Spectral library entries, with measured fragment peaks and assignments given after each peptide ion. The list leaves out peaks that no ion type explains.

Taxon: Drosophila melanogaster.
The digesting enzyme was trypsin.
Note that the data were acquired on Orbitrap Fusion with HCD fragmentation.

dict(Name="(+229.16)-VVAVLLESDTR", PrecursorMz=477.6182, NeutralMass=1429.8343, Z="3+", peaks=[(158.092, 41, "y1-NH3+"), (175.119, 91, "y1+"), (189.087, 10, "int ES-CO"), (199.071, 15, "int ES-H2O"), (199.180, 51, "int LL-CO"), (215.138, 51, "int LE-CO"), (217.081, 16, "int ES"), (227.175, 14, "int LL"), (230.170, 84, "cleaved tag"), (243.133, 30, "int LE"), (258.155, 18, "y2-H2O+"), (259.139, 75, "y2-NH3+"), (276.166, 785, "y2+"), (301.243, 72, "a1+"), (304.113, 10, "int SDT"), (329.238, 183, "b1+"), (374.166, 14, "y3-NH3+"), (391.192, 34, "y3+"), (400.311, 30, "a2+"), (428.306, 330, "b2+"), (460.213, 12, "y4-H2O+"), (461.197, 17, "y4-NH3+"), (471.348, 53, "a3+"), (499.343, 1000, "b3+"), (570.416, 95, "a4+"), (589.256, 72, "y5-H2O+"), (598.411, 863, "b4+"), (607.266, 361, "y5+"), (683.499, 26, "a5+"), (702.340, 18, "y6-H2O+"), (711.495, 299, "b5+"), (720.350, 284, "y6+"), (824.579, 10, "b6+"), (833.434, 78, "y7+")])
Estimated probability: 99%

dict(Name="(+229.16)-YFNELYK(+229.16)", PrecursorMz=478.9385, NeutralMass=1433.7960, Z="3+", peaks=[(120.081, 133, "immonium F"), (136.075, 237, "immonium Y"), (230.170, 305, "cleaved tag"), (270.172, 18, "y2++"), (359.248, 15, "y1-NH3+"), (365.238, 113, "a1+"), (376.275, 620, "y1+"), (393.232, 435, "b1+"), (512.306, 74, "a2+"), (539.338, 1000, "y2+"), (540.301, 321, "b2+"), (626.348, 126, "a3+"), (652.422, 95, "y3+"), (654.343, 571, "b3+"), (755.391, 362, "a4+"), (765.376, 20, "b4-H2O+"), (766.357, 49, "b4-NH3+"), (783.386, 521, "b4+"), (868.475, 17, "a5+"), (896.470, 27, "b5+")])
Estimated probability: 99%

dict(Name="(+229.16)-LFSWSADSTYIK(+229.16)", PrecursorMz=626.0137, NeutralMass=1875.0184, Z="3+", peaks=[(120.081, 19, "immonium F"), (136.076, 399, "immonium Y"), (159.077, 91, "int SA"), (159.092, 135, "immonium W"), (187.071, 48, "int AD"), (230.170, 308, "cleaved tag"), (256.093, 38, "int SAD-H2O"), (274.103, 78, "int SAD"), (315.259, 68, "a1+"), (343.254, 220, "b1+"), (376.275, 1000, "y1+"), (462.328, 25, "a2+"), (489.360, 945, "y2+"), (490.323, 237, "b2+"), (549.360, 47, "a3+"), (559.344, 84, "b3-H2O+"), (577.355, 437, "b3+"), (652.423, 460, "y3+"), (735.438, 132, "a4+"), (745.424, 82, "b4-H2O+"), (753.471, 118, "y4+"), (763.434, 262, "b4+"), (822.470, 35, "a5+"), (832.456, 274, "b5-H2O+"), (840.503, 81, "y5+"), (850.466, 261, "b5+"), (893.508, 20, "a6+"), (903.493, 41, "b6-H2O+"), (921.504, 85, "b6+"), (955.530, 47, "y6+"), (1036.529, 192, "b7+"), (1105.551, 70, "b8-H2O+"), (1123.562, 39, "b8+"), (1206.599, 95, "b9-H2O+"), (1224.611, 29, "b9+")])
Estimated probability: 99%

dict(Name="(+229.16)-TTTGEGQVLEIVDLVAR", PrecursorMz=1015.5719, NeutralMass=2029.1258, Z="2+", peaks=[(158.092, 52, "y1-NH3+"), (175.119, 315, "y1+"), (185.165, 46, "int VL-CO"), (186.087, 32, "int GQ"), (201.124, 39, "int DL-CO"), (213.160, 41, "int VL"), (215.139, 29, "int LE-CO"), (229.118, 25, "int DL"), (229.129, 85, "y2-NH3+"), (230.170, 769, "cleaved tag"), (243.134, 86, "int LE"), (244.093, 29, "int GEG"), (246.156, 73, "y2+"), (303.223, 157, "a1+"), (328.186, 85, "int IVD"), (328.198, 32, "y3-NH3+"), (331.218, 248, "b1+"), (342.202, 35, "int VLE"), (345.224, 63, "y3+"), (404.270, 55, "a2+"), (414.255, 25, "b2-H2O+"), (432.265, 152, "b2+"), (457.229, 24, "int EIVD"), (458.308, 1000, "y4+"), (505.318, 95, "a3+"), (533.313, 134, "b3+"), (556.309, 43, "y5-NH3+"), (573.336, 79, "y5+"), (590.334, 95, "b4+"), (672.404, 92, "y6+"), (691.383, 136, "a5+"), (719.377, 291, "b5+"), (776.398, 117, "b6+"), (785.488, 221, "y7+"), (876.461, 83, "a7+"), (886.446, 25, "b7-H2O+"), (904.458, 463, "b7+"), (914.530, 96, "y8+"), (975.530, 50, "a8+"), (1003.525, 324, "b8+"), (1006.565, 113, "precursor-H2O++"), (1027.614, 152, "y9+"), (1116.609, 152, "b9+"), (1126.683, 103, "y10+"), (1217.655, 27, "a10+"), (1245.651, 265, "b10+"), (1254.738, 41, "y11+"), (1311.762, 239, "y12+"), (1358.737, 58, "b11+"), (1440.809, 51, "y13+"), (1457.805, 31, "b12+"), (1497.826, 145, "y14+"), (1554.819, 24, "b13-H2O+"), (1572.831, 96, "b13+"), (1598.875, 108, "y15+"), (1699.922, 105, "y16+")])
Estimated probability: 99%

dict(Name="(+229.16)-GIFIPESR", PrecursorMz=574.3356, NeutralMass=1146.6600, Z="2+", peaks=[(120.081, 37, "immonium F"), (157.108, 13, "y1-H2O+"), (158.092, 81, "y1-NH3+"), (175.119, 293, "y1+"), (199.107, 61, "int PE-CO"), (227.102, 124, "int PE"), (230.170, 268, "cleaved tag"), (233.165, 17, "int IF-CO"), (244.140, 29, "y2-H2O+"), (245.124, 128, "y2-NH3+"), (259.196, 42, "a1+"), (261.159, 18, "int IF"), (262.150, 1000, "y2+"), (287.191, 186, "b1+"), (296.124, 11, "int PES-H2O"), (314.134, 54, "int PES"), (372.280, 180, "a2+"), (374.166, 17, "y3-NH3+"), (391.193, 12, "y3+"), (400.275, 316, "b2+"), (470.235, 14, "y4-H2O+"), (471.219, 309, "y4-NH3+"), (488.246, 219, "y4+"), (519.349, 128, "a3+"), (547.344, 932, "b3+"), (565.332, 105, "precursor-H2O++"), (584.303, 16, "y5-NH3+"), (601.330, 63, "y5+"), (632.433, 222, "a4+"), (660.428, 822, "b4+"), (748.398, 169, "y6+"), (757.480, 20, "b5+"), (858.528, 92, "a6+"), (861.482, 70, "y7+"), (886.523, 288, "b6+"), (945.563, 10, "a7+"), (973.557, 17, "b7+")])
Estimated probability: 99%

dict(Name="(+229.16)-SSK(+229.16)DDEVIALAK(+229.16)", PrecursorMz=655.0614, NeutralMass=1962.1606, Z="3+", peaks=[(157.133, 35, "int IA-CO"), (185.129, 33, "int IA"), (230.170, 632, "cleaved tag"), (289.207, 32, "a1+"), (317.202, 67, "b1+"), (376.276, 441, "y1+"), (381.250, 30, "b3++"), (404.234, 31, "b2+"), (429.303, 26, "y2-H2O+"), (438.763, 306, "b4++"), (447.313, 524, "y2+"), (487.271, 25, "b5-H2O++"), (496.277, 913, "b5++"), (551.793, 21, "b6-H2O++"), (560.397, 386, "y3+"), (560.798, 1000, "b6++"), (601.327, 23, "b7-H2O++"), (610.333, 669, "b7++"), (631.434, 615, "y4+"), (649.058, 36, "precursor-H2O+++"), (666.875, 438, "b8++"), (702.393, 441, "b9++"), (744.519, 337, "y5+"), (758.935, 94, "b10++"), (794.455, 46, "b11++"), (823.992, 39, "y11++"), (843.587, 88, "y6+"), (876.521, 39, "b4+"), (954.620, 28, "y7-H2O+"), (972.630, 161, "y7+"), (991.547, 88, "b5+"), (1087.656, 77, "y8+"), (1092.594, 27, "a6+"), (1120.589, 123, "b6+"), (1191.662, 47, "a7+"), (1202.684, 23, "y9+"), (1219.658, 81, "b7+"), (1332.741, 49, "b8+"), (1403.778, 53, "b9+")])
Estimated probability: 99%